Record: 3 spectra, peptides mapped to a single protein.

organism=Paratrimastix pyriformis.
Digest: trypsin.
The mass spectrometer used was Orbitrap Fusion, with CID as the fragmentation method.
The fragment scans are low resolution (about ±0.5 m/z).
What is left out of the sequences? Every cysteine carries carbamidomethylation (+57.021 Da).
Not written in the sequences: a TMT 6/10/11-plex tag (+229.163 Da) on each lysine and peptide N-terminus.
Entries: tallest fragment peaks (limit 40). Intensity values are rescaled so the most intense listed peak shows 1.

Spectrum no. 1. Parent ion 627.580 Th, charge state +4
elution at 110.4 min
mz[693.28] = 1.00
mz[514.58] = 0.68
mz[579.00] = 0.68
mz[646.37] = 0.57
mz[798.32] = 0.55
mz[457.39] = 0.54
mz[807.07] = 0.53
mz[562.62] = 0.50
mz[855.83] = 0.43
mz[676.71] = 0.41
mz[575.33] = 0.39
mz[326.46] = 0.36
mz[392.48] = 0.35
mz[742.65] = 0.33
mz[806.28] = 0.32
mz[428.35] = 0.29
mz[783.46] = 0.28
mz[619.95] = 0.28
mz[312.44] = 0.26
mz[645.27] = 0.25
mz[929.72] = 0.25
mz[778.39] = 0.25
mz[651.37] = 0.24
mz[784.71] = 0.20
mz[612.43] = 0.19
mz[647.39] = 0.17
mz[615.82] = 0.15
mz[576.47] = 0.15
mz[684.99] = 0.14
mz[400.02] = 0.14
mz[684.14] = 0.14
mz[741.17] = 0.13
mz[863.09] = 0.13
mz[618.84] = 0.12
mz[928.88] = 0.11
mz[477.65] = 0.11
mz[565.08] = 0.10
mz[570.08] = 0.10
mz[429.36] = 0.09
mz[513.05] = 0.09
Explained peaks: y4 = 428.35 | y5 +F = 575.33 | y6 +A = 646.37 | y7 +H = 783.46 | y10^2+ +AGL = 513.05 | y11^2+ +V = 562.62 | y13^2+ +ID = 676.71 | y14^2+ +E = 741.17 | y16^2+ +DN = 855.83 | y17^2+ +F = 928.88 | b4 = 651.37 | b4^2+ = 326.46 | b5^2+ +F = 400.02 | b8^2+ +DNE = 579.00 | b10^2+ +ID = 693.28 | b11^2+ +V = 742.65 | b13^2+ +AG = 806.28 | b14^2+ +L = 863.09 | b16^3+ +HA = 645.27 | b2 or b6^2+ = 457.39 | y12^2+ or y17^3+ = 619.95 | y15^2+ or b5 = 798.32 | y5 isotope = 576.47 | y6 isotope = 647.39
Assignment: NIGHFDNEIDVAGLHAFPGVR [very strong]

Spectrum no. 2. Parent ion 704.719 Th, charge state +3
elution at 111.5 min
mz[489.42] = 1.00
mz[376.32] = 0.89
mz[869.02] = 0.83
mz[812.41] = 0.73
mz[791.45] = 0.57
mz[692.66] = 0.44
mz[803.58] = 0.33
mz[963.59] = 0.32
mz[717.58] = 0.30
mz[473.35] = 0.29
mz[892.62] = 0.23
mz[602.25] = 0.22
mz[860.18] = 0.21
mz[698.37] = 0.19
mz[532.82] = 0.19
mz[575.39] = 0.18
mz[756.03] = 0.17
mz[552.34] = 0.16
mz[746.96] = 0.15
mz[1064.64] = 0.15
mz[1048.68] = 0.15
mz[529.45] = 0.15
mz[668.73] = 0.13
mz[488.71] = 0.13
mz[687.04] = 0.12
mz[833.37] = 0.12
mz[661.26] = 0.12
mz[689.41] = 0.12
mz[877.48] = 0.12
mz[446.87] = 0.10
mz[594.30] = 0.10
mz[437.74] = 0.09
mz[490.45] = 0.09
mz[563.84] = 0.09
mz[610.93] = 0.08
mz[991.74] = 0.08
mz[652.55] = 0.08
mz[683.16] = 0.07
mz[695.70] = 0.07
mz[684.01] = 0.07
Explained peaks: y1 +K = 376.32 | y2 +I = 489.42 | y4 +DI = 717.58 | y5 +C = 877.48 | y6 +N = 991.74 | y7 +G = 1048.68 | y8^2+ +T = 575.39 | y9^2+ +A = 610.93 | y10^2+ +T = 661.26 | b3 +ADI = 529.45 | b4 +Y = 692.66 | b5 +V = 791.45 | b6 +T = 892.62 | b7 +A = 963.59 | b8 +T = 1064.64 | b8^2+ = 532.82 | b11^2+ +GNC = 698.37 | b12^2+ +D = 756.03 | b13^2+ +I = 812.41 | b14^2+ +I = 869.02 | y10-H2O^2+ = 652.55 | b7-H2O^2+ = 473.35 | b9-H2O^2+ = 552.34 | b11-H2O^2+ = 689.41 | b12-H2O^2+ = 746.96 | b13-H2O^2+ = 803.58 | b14-H2O^2+ = 860.18 | y2 isotope = 490.45
Assignment: ADIYVTATGNCDIIK [very strong]

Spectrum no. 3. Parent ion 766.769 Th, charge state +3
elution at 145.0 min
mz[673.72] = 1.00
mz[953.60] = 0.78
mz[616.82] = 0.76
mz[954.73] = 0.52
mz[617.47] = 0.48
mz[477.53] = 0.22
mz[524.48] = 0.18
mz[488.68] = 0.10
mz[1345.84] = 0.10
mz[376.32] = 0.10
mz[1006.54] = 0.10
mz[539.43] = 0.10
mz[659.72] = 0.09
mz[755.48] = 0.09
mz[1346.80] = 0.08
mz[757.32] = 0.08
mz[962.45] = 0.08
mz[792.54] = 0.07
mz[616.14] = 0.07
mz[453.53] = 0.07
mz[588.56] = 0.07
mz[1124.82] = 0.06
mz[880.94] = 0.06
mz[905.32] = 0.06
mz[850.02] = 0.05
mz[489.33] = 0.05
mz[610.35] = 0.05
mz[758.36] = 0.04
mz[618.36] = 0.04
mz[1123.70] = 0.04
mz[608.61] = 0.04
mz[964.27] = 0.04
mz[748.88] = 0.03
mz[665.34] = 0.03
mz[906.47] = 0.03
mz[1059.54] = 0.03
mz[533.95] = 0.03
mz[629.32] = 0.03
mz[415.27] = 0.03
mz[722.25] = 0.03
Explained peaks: y1 +K = 376.32 | y2 +Y = 539.43 | y3 +A = 610.35 | y4 +F = 757.32 | y6 +PV = 953.60 | y6^2+ = 477.53 | y7^2+ +I = 533.95 | y8 +G = 1123.70 | b5 = 629.32 | b6 +Y = 792.54 | b8^2+ +IA = 488.68 | b9^2+ +A = 524.48 | b10^2+ +Q = 588.56 | b11^2+ +G = 616.82 | b12 +I = 1345.84 | b12^2+ = 673.72 | b13^2+ +P = 722.25 | y4 isotope = 758.36 | y6 isotope = 954.73 | b12 isotope = 1346.80
Assignment: DAAAAYIAAQGIPVFAYK [very strong]

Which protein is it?
Adenosylhomocysteinase (PAPYR_7721, A0ABQ8UEP3).

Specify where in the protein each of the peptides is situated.
DAAAAYIAAQGIPVFAYK (84-101), ADIYVTATGNCDIIK (303-317), NIGHFDNEIDVAGLHAFPGVR (332-352).

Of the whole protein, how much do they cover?
54 of 466 amino acid residues (12%).